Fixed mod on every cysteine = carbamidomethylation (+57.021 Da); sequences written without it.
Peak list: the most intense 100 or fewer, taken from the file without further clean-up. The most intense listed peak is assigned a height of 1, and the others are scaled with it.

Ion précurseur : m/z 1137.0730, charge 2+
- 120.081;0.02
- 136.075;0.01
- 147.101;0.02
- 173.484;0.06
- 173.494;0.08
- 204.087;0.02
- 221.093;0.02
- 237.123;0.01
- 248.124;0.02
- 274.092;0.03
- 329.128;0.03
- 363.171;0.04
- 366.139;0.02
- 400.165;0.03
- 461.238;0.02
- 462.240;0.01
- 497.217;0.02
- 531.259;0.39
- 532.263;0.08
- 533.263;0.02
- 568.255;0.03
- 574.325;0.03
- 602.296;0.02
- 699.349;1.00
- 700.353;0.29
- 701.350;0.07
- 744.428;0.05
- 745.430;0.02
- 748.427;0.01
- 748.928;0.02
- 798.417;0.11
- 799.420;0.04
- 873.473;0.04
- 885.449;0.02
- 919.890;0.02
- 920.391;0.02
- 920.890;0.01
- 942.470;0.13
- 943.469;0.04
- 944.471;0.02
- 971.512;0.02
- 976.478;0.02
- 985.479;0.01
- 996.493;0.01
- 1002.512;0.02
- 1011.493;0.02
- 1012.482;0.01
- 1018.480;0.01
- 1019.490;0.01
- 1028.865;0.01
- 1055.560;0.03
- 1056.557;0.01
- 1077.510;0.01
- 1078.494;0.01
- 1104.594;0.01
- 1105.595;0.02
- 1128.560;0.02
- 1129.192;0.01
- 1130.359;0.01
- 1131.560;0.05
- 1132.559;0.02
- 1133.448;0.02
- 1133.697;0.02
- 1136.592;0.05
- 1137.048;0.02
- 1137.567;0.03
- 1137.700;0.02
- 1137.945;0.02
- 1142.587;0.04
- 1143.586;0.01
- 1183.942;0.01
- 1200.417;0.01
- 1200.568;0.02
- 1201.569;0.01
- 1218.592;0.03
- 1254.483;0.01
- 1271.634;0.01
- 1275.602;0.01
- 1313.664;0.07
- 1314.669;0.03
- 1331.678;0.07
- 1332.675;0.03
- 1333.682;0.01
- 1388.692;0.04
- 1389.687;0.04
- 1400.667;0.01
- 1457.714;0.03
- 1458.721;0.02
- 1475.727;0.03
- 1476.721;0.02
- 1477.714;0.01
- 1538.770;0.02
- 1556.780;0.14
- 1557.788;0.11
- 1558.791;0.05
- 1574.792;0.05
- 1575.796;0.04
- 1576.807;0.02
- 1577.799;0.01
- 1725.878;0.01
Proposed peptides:
1. FVDVLGLEEESLGSVPAPACAL	high
Modifications: only the fixed ones
Theoretical neutral mass: 2272.1297 Da
Mass error: +0.8 ppm
Share of listed intensity explained: 81%
Organism: Homo sapiens
Neutral mass: 2272.131 Da
Termini: one end was not made by the enzyme
Fragment matches: 120.081 is Imm-F; 329.128 is internal PAC; 363.171 is y(3); 400.165 is internal APAC; 461.238 is b(4); 497.217 is internal PAPAC; 531.259 is y(5); 532.263 is y(5) 13C; 533.263 is y(5) 13C2; 568.255 is internal PAPACA; 574.325 is b(5); 602.296 is y(6); 699.349 is y(7); 700.353 is y(7) 13C; 701.350 is y(7) 13C2; 744.428 is b(7); 745.430 is b(7) 13C; 798.417 is y(8); 799.420 is y(8) 13C; 873.473 is b(8); 885.449 is y(9); 942.470 is y(10); 943.469 is y(10) 13C; 944.471 is y(10) 13C2; 1002.512 is b(9); 1055.560 is y(11); 1056.557 is y(11) 13C; 1128.560 is p-17(2+); 1131.560 is b(10); 1132.559 is b(10) 13C; 1142.587 is y(12); 1143.586 is y(12) 13C; 1200.568 is b(11)-18; 1201.569 is b(11)-18 13C; 1218.592 is b(11); 1271.634 is y(13); 1313.664 is b(12)-18; 1314.669 is b(12)-18 13C; 1331.678 is b(12); 1332.675 is b(12) 13C; 1333.682 is b(12) 13C2; 1388.692 is b(13); 1389.687 is b(13) 13C; 1400.667 is y(14); 1457.714 is b(14)-18; 1458.721 is b(14)-18 13C; 1475.727 is b(14); 1476.721 is b(14) 13C; 1477.714 is b(14) 13C2; 1556.780 is b(15)-18; 1557.788 is b(15)-18 13C; 1558.791 is b(15)-18 13C2; 1574.792 is b(15); 1575.796 is b(15) 13C; 1576.807 is b(15) 13C2; 1577.799 is b(15) 13C3

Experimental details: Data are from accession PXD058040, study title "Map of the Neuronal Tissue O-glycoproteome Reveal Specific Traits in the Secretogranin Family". Organism: Homo sapiens. The digestion used trypsin. The peptide ions were fragmented by HCD; the mass spectrometer was Orbitrap Fusion.